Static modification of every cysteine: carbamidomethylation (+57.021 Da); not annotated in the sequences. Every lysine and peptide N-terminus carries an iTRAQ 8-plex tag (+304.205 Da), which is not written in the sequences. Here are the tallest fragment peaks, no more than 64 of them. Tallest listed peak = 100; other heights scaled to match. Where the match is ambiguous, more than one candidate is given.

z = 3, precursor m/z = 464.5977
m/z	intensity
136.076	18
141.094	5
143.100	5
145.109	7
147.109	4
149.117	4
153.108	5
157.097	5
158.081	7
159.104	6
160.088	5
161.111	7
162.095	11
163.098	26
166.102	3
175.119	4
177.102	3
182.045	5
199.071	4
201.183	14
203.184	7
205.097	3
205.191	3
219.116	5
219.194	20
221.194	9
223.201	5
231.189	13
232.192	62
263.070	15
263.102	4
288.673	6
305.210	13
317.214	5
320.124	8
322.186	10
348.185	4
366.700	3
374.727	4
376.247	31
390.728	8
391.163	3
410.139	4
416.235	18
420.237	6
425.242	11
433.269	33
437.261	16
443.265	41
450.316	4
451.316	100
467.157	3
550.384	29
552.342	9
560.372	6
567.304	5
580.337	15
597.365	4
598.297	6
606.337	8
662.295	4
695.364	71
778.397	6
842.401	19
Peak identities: 451.32 = y1 +K, 550.38 = y2 +V, 376.25 = b1 +A, 433.27 = b2 +G, 580.34 = b3 +F, 695.36 = b4 +D, 842.40 = b5 +M(+15.99), 778.40 = b5-64, 552.34 = a3, 443.27 = precursor-64(3+), 320.12 = internal GFD, 410.14 = internal FDM(+15.99), 467.16 = internal GFDM(+15.99), 305.21 = tag ion
Candidate sequences:
  AGFDM(+15.99)VK 0.99
Modified residues: oxidation on M5 | Precursor error: -2.0 ppm | Matched intensity: 47% | Backbone bonds with an ion: 6 of 6 | Source protein: J domain-containing protein (PTTT1_LOCUS41896, A0A8J9TJS1) | Position in protein: 236-242 | Organism: Phaeodactylum tricornutum | Order not fixed by the main ion series: none

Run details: Sample organism: Phaeodactylum tricornutum. The sample: material: cells. Protease for the digest: trypsin. Note that the instrument was LTQ Orbitrap Velos.